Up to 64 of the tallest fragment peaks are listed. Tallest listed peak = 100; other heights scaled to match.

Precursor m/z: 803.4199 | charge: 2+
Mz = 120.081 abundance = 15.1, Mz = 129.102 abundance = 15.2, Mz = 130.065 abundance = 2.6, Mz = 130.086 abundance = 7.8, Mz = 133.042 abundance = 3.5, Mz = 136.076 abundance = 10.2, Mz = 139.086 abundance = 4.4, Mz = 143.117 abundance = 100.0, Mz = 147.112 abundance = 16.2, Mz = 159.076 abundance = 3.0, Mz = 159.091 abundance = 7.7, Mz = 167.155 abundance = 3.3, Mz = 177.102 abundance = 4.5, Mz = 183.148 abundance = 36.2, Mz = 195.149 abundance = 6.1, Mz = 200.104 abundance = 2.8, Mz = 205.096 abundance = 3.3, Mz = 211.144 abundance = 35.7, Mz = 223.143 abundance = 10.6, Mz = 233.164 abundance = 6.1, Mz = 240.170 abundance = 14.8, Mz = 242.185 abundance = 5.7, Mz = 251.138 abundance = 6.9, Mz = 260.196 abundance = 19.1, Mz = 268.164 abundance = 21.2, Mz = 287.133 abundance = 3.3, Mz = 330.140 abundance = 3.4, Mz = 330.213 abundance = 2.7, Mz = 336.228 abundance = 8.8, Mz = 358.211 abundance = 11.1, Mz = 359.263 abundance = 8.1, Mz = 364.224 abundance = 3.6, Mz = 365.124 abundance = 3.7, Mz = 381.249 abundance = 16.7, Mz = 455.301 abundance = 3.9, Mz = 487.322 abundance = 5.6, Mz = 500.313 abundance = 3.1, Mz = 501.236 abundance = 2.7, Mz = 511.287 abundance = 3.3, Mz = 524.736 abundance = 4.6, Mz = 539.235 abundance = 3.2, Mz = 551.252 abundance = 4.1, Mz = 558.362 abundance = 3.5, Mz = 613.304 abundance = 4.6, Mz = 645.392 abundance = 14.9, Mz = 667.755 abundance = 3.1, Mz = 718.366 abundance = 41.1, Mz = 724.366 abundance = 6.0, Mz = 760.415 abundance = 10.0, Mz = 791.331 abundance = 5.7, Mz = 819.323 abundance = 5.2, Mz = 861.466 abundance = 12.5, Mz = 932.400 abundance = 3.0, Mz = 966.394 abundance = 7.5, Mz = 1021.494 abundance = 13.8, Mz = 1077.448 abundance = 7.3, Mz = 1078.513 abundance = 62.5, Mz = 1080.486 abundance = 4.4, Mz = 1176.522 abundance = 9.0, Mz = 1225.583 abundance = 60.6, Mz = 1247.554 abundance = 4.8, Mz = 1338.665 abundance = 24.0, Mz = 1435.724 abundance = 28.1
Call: [Carbamidomethyl]-LPLFGC[Carbamidomethyl]TDSAQVLK [leaning]
Peak annotations: 120.08 = imm. F | 129.10 = y1-H2O | 130.09 = y1-NH3 | 133.04 = imm. C(cam) | 143.12 = a1 | 147.11 = y1 | 159.08 = internal SA | 177.10 = internal FG-CO | 183.15 = internal PL-CO | 200.10 = internal AQ | 205.10 = internal FG | 211.14 = internal PL | 240.17 = a2 | 242.19 = y2-H2O | 260.20 = y2 | 268.16 = b2 | 287.13 = internal SAQ | 358.21 = internal PLF | 359.26 = y3 | 365.12 = internal FGC[Carbamidomethyl] | 381.25 = b3 | 487.32 = y4 | 558.36 = y5 | 613.30 = y11²⁺ | 645.39 = y6 | 718.37 = y13²⁺ | 760.42 = y7 | 861.47 = y8 | 1021.49 = y9 | 1078.51 = y10 | 1225.58 = y11 | 1247.55 = b11 | 1338.67 = y12 | 1435.72 = y13

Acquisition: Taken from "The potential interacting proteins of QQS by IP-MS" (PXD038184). Source species: Arabidopsis thaliana. Conditions of this sample: material: anthers; time: flower stage 12-15; extract: immunoprecipitate. Proteolysis: trypsin. Setup: LTQ, HCD.